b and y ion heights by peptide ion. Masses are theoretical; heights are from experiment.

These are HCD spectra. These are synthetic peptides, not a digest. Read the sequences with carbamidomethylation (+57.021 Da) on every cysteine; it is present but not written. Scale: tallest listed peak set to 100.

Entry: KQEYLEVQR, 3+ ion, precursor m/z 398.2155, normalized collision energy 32
175.119=52% "y1"
201.627=5% "y3 2+"
257.161=11% "b2"
303.178=51% "y2"
386.203=23% "b3"
402.246=91% "y3"
531.289=100% "y4"
549.267=59% "b4"
644.373=10% "y5"
662.351=16% "b5"
791.393=4% "b6"

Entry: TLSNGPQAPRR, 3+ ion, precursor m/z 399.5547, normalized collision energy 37
175.119=73% "y1"
214.640=5% "y3 2+"
215.139=22% "b2"
250.159=6% "y4 2+"
302.171=2% "b3"
314.188=7% "y5 2+"
362.714=36% "y6 2+"
391.225=55% "y7 2+"
428.273=18% "y3"
448.246=28% "y8 2+"
491.762=100% "y9 2+"
499.310=12% "y4"
548.305=6% "y10 2+"
627.369=6% "y5"
724.421=7% "y6"
781.443=6% "y7"

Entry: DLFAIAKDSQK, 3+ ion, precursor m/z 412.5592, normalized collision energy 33
138.089=6% "y2 2+"
147.113=44% "y1"
229.118=21% "b2"
275.171=6% "y2"
303.166=8% "y5 2+"
338.685=14% "y6 2+"
362.203=23% "y3"
395.227=31% "y7 2+"
430.745=26% "y8 2+"
477.230=35% "y4"
504.280=23% "y9 2+"
605.325=41% "y5"
676.362=100% "y6"
789.446=43% "y7"
860.484=18% "y8"

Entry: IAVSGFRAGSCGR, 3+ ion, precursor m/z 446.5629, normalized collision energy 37
175.119=34% "y1"
185.128=36% "b2"
232.140=8% "y2"
382.185=3% "y7 2+"
392.171=2% "y3"
455.719=3% "y8 2+"
479.203=5% "y4"
484.230=20% "y9 2+"
527.746=70% "y10 2+"
536.225=25% "y5"
577.280=87% "y11 2+"
607.262=48% "y6"
612.799=100% "y12 2+"

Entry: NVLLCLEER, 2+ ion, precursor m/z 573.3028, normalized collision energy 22
175.119=3% "y1"
214.119=69% "b2"
304.162=5% "y2"
327.203=45% "b3"
353.663=2% "y5 2+"
410.205=2% "y6 2+"
433.204=6% "y3"
440.287=11% "b4"
466.747=21% "y7 2+"
516.281=4% "y8 2+"
546.288=9% "y4"
600.317=2% "b5"
706.319=45% "y5"
713.401=1% "b6"
819.403=58% "y6"
932.487=100% "y7"

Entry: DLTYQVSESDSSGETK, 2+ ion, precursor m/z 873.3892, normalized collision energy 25
147.113=2% "y1"
229.118=14% "b2"
248.160=8% "y2"
330.166=33% "b3"
434.225=7% "y4"
493.229=7% "b4"
521.257=5% "y5"
608.289=8% "y6"
621.288=16% "b5"
627.278=5% "y12 2+"
708.810=12% "y13 2+"
720.356=18% "b6"
723.316=9% "y7"
759.334=7% "y14 2+"
807.388=4% "b7"
810.348=28% "y8"
936.431=2% "b8"
939.390=18% "y9"
1023.463=3% "b9"
1026.422=100% "y10"
1125.491=55% "y11"
1253.549=25% "y12"
1416.613=5% "y13"

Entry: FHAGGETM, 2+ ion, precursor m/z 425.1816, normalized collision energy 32
150.058=100% "y1"
251.106=22% "y2"
285.135=88% "b2"
300.132=1% "b6 2+"
356.172=31% "b3"
413.193=5% "b4"
470.215=18% "b5"
599.257=33% "b6"
700.305=7% "b7"

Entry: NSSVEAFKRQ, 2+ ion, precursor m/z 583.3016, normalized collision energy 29
147.076=54% "y1"
202.082=61% "b2"
289.114=15% "b3"
303.178=21% "y2"
325.193=6% "y5 2+"
388.183=6% "b4"
389.714=16% "y6 2+"
431.272=14% "y3"
439.248=13% "y7 2+"
482.764=56% "y8 2+"
510.267=22% "b9 2+"
526.280=46% "y9 2+"
578.341=41% "y4"
649.378=61% "y5"
778.421=100% "y6"
877.489=41% "y7"
964.521=49% "y8"
1019.527=7% "b9"

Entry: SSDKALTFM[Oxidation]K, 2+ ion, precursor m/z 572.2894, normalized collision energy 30
147.113=100% "y1"
175.071=9% "b2"
294.148=35% "y2"
418.193=11% "b4"
427.744=21% "y7 2+"
441.217=24% "y3"
485.257=28% "y8 2+"
489.230=40% "b5"
528.773=20% "y9 2+"
542.264=43% "y4"
602.314=32% "b6"
655.348=44% "y5"
703.362=19% "b7"
726.385=61% "y6"
850.430=20% "b8"
854.480=15% "y7"

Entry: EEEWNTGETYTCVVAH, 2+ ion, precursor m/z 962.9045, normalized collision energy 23
156.077=22% "y1"
227.114=29% "y2"
259.092=15% "b2"
326.182=29% "y3"
388.135=57% "b3"
425.251=11% "y4"
574.214=21% "b4"
585.281=23% "y5"
619.280=2% "y11 2+"
676.301=4% "y12 2+"
686.329=42% "y6"
688.257=18% "b5"
769.341=34% "y13 2+"
789.305=24% "b6"
833.862=16% "y14 2+"
846.326=4% "b7"
849.392=34% "y7"
898.383=2% "y15 2+"
950.440=65% "y8"
975.369=10% "b8"
1076.417=5% "b9"
1079.483=22% "y9"
1136.504=100% "y10"
1237.552=56% "y11"
1239.480=3% "b10"
1340.528=1% "b11"
1351.595=54% "y12"
1537.674=10% "y13"
1599.627=2% "b13"
1666.717=2% "y14"
1698.695=1% "b14"

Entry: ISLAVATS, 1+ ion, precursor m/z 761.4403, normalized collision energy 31
201.123=13% "b2"
207.098=15% "y2"
278.135=5% "y3"
314.207=22% "b3"
377.203=11% "y4"
385.245=100% "b4"
448.240=9% "y5"
484.313=78% "b5"
555.350=46% "b6"
561.324=7% "y6"
656.398=25% "b7"

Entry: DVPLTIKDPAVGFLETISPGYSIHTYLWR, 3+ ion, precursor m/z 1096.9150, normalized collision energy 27
175.119=13% "y1"
215.103=8% "b2"
312.155=15% "b3"
361.198=11% "y2"
425.239=6% "b4"
438.230=7% "y6 2+"
474.282=10% "y3"
526.287=14% "b5"
538.288=3% "y8 2+"
603.840=9% "b12 2+"
619.819=4% "y9 2+"
637.346=11% "y4"
639.371=7% "b6"
648.330=2% "y10 2+"
677.374=23% "b13 2+"
696.857=78% "y11 2+"
733.916=29% "b14 2+"
738.393=13% "y5"
740.373=53% "y12 2+"
767.466=2% "b7"
796.915=10% "y13 2+"
798.438=13% "b15 2+"
847.438=11% "y14 2+"
848.961=15% "b16 2+"
875.452=21% "y6"
882.493=24% "b8"
905.503=4% "b17 2+"
911.960=3% "y15 2+"
949.019=9% "b18 2+"
968.502=6% "y16 2+"
988.536=8% "y7"
997.546=2% "b19 2+"
1050.583=11% "b10"
1070.547=6% "y18 2+"
1075.568=20% "y8"
1149.651=18% "b11"
1204.126=15% "y21 2+"
1206.673=10% "b12"
1238.632=6% "y9"
1261.639=6% "y22 2+"
1295.653=11% "y10"
1325.687=9% "y23 2+"
1326.700=23% "b25 2+"
1353.741=11% "b13"
1382.229=3% "y24 2+"
1392.706=100% "y11"
1432.753=4% "y25 2+"
1466.825=3% "b14"
1479.738=71% "y12"
1537.821=2% "y27 2+"
1592.822=12% "y13"
1595.868=7% "b15"
1693.870=7% "y14"
1810.000=4% "b17"
1822.912=4% "y15"
1897.032=5% "b18"

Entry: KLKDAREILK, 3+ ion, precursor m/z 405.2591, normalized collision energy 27
147.113=16% "y1"
242.186=4% "b2"
260.197=3% "y2"
365.235=100% "y6 2+"
373.281=1% "y3"
421.248=2% "b7 2+"
422.748=3% "y7 2+"
477.790=12% "b8 2+"
485.308=17% "b4"
486.795=23% "y8 2+"
534.332=22% "b9 2+"
543.338=42% "y9 2+"
729.462=2% "y6"
844.489=5% "y7"
954.573=1% "b8"